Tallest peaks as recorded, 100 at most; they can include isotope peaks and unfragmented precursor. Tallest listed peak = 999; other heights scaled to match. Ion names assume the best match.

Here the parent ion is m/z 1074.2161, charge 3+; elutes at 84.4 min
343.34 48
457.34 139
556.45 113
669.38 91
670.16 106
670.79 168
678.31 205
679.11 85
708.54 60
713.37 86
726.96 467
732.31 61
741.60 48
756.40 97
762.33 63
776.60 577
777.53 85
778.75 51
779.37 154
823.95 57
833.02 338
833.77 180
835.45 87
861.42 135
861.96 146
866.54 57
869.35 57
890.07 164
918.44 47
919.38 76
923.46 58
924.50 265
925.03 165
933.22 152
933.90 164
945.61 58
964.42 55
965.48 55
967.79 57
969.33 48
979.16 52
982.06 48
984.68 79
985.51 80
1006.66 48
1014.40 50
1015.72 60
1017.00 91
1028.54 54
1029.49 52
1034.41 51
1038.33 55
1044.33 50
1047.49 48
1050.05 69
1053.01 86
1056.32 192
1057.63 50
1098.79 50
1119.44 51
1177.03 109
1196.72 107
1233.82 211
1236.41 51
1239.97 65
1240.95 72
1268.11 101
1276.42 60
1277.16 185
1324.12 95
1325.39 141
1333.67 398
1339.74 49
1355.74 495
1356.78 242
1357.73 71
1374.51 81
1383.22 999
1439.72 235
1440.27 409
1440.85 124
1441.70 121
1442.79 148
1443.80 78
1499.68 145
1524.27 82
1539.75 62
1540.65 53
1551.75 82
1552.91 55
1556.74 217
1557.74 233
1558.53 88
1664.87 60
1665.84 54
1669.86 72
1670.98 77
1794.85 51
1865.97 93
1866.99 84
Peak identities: 343.34 y3 +PAR, 457.34 y4 +N, 556.45 y5 +V, 669.38 y6 +I, 756.40 y7 +S, 984.68 y9 +DL, 1098.79 y10 +N, 1355.74 y12 +PC[+57.0215], 678.31 y12^2+, 1442.79 y13 +S, 1499.68 y14 +G, 1556.74 y15 +G, 779.37 y15^2+, 1669.86 y16 +I, 835.45 y16^2+, 923.46 b5, 1339.74 b9, 670.79 b9^2+, 726.96 b10^2+ +L, 1551.75 b11 +V, 776.60 b11^2+, 1664.87 b12 +I, 833.02 b12^2+, 861.96 b13^2+ +G, 890.07 b14^2+ +G, 1865.97 b15 +S, 933.90 b15^2+, 982.06 b16^2+ +P, 1119.44 b18^2+ +C[+57.0215]N, 1177.03 b19^2+ +D, 1333.67 b22^2+ +LSI, 1439.72 b24^2+ +VN, 1539.75 y15-NH3, 924.50 b15-H2O^2+, 1053.01 b17-H2O^2+, 1324.12 b22-H2O^2+, 1196.72 a8, 1268.11 b21-NH3^2+ or b21-H2O^2+, 1356.78 y12 isotope, 1443.80 y13 isotope, 1540.65 y15-NH3 isotope, 1552.91 b11 isotope, 1557.74 y15 isotope, 1665.84 b12 isotope, 1670.98 y16 isotope, 1866.99 b15 isotope
First choice: [+229.1629]-HIQEWGPFDLVIGGSPC[+57.0215]NDLSIVNPAR
Match probability: 0.99
Modifications: a TMT 6/10/11-plex tag on the N-terminus and carbamidomethylation on C17; Chemical formula: C141[13C]4H223N38[15N]O42S; Calculated monoisotopic mass: 3219.6338 Da; Precursor mass error: -2.3 ppm; Matched intensity: 55%; Order not fixed by the main ion series: H1-W5, G6-D9, P25-R27

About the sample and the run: The sample was taken from Mus musculus. Conditions of this sample: strain: embryonic stem cells; material: cells; extract: CAPTURE2.0 biotin pull-down (biotinylated dCas9 with MIR-targeting sgRNAs). Enzyme used for proteolysis: trypsin. Mass spectrometer: Orbitrap Eclipse. Fragmentation method: CID. Fragment masses are of low resolution, good to about 0.5 m/z.